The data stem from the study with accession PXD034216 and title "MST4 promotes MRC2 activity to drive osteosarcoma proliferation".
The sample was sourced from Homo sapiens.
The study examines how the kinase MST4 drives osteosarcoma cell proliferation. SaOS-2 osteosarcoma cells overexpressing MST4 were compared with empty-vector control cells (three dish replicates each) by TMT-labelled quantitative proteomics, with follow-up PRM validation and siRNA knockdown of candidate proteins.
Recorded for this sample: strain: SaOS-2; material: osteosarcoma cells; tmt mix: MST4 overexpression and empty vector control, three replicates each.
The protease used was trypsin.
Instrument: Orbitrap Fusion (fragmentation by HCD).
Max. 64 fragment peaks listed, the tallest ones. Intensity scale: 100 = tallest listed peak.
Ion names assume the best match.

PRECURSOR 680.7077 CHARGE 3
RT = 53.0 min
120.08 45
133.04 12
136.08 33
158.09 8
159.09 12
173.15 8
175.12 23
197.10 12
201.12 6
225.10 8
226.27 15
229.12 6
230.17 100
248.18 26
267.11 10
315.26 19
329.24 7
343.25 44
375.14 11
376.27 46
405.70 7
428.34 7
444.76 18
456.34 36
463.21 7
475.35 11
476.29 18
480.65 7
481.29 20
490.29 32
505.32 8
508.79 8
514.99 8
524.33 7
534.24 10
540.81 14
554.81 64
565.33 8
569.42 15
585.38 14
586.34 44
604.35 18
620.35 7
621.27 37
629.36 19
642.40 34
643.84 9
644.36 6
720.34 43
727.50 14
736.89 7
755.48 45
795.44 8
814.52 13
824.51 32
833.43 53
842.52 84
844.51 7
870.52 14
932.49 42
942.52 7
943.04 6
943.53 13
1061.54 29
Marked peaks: 175.12 y(1), 463.21 y(4), 534.24 y(5), 621.27 y(6), 720.34 y(7), 833.43 y(8), 932.49 y(9), 1061.54 y(10), 343.25 b(1), 456.34 b(2), 585.38 b(3), 642.40 b(4), 755.48 b(5), 842.52 b(6), 490.29 b(7)++, 554.81 b(8)++, 604.35 b(9)++, 158.09 y(1)-NH3, 375.14 y(3)-NH3, 824.51 b(6)-H2O, 481.29 b(7)-H2O++, 315.26 a(1), 428.34 a(2), 814.52 a(6), 197.10 internal SH-CO, 201.12 internal LS, 225.10 internal SH, 229.12 internal EV, 267.11 internal HE, 133.04 imm. C(cam), 230.17 tag ion
ID: (tmt)-LIEGLSHEVIVSAAC(cam)GR (0.99)
Chemical formula: C85[13C]4H151N24[15N]O27S
Bond coverage: 14 of 16
Protein match: Protein RCC2 (RCC2, Q9P258)
Protein positions: 195-211
Organism: Homo sapiens